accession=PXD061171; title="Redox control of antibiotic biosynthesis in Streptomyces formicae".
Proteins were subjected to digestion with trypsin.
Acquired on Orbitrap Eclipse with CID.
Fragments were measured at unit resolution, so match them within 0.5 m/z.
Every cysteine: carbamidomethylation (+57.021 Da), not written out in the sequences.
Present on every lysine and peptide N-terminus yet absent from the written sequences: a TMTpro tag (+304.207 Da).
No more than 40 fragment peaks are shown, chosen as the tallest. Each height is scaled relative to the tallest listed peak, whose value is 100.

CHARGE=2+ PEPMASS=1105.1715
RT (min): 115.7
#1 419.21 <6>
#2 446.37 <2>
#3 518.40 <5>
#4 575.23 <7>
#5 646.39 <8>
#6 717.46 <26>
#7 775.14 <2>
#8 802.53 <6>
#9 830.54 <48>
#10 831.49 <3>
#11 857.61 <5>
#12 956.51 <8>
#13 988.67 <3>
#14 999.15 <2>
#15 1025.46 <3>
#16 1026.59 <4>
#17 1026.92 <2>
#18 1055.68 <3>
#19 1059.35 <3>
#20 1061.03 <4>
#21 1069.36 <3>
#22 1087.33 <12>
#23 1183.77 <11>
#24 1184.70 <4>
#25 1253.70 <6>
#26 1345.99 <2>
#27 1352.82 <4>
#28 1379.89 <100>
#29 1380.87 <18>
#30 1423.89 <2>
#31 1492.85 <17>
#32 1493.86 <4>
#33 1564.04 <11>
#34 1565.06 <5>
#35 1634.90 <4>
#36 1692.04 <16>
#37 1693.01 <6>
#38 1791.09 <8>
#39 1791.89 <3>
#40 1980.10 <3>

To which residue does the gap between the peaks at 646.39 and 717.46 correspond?
They sit 71.07 apart, and that matches alanine (A) (residue mass 71.04).

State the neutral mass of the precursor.
Evaluating 2 × (m/z − 1.00728) gives 2208.328 Da.

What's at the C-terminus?
R = arginine.

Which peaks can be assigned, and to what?
b1 at 419.21, y4 at 446.37, b2 at 518.40, b3 at 575.23, b4 at 646.39, b5 at 717.46, a6 at 802.53, b6 at 830.54, b6 iso1 at 831.49, y8 at 857.61, y9 at 956.51, b8 at 1026.59, y12 at 1183.77, y12 iso1 at 1184.70, b11 at 1253.70, b12 at 1352.82, y14 at 1379.89, y14 iso1 at 1380.87, b13 at 1423.89, y15 at 1492.85, y15 iso1 at 1493.86, y16 at 1564.04, y16 iso1 at 1565.06, y17 at 1634.90, y18 at 1692.04, y18 iso1 at 1693.01, y19 at 1791.09, y19 iso1 at 1791.89

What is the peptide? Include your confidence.
  NVGAALPVGAVVAQLVASLR (almost certain)